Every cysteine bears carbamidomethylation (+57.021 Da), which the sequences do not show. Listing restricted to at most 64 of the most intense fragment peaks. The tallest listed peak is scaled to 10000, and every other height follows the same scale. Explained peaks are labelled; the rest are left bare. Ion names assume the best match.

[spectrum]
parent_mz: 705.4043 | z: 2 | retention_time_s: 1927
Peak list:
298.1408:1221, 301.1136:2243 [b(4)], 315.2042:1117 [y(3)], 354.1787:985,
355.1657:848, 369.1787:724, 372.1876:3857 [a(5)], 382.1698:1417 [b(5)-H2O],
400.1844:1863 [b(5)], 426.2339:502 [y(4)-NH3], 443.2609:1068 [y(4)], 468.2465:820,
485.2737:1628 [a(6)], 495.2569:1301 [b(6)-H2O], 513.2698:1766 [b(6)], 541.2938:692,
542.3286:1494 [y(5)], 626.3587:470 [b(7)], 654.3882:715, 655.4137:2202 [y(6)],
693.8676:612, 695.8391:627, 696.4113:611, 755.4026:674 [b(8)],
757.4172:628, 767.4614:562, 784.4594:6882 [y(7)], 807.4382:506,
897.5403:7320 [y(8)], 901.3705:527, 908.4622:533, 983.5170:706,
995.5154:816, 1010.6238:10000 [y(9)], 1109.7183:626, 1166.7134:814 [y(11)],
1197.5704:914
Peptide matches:
1. GGEGVLIELVQAPK | very strong, 99%
Molecular formula: C63H108N16O20 | Theoretical neutral mass: 1408.7926 Da | Intensity explained: 77% | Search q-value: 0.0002 | Protein: VOC domain-containing protein (MXAN_3575, Q1D6F8) | Protein positions: 159-172 | Organism: Myxococcus xanthus | Peptide ends: one end was not made by the enzyme | Order not fixed by the main ion series: G1-E3, A12-K14

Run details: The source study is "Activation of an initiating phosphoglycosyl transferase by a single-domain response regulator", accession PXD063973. The analysed material came from Myxococcus xanthus DK 1622. The peptides come from proteins digested with trypsin. Measured on Orbitrap Exploris 480 (HCD).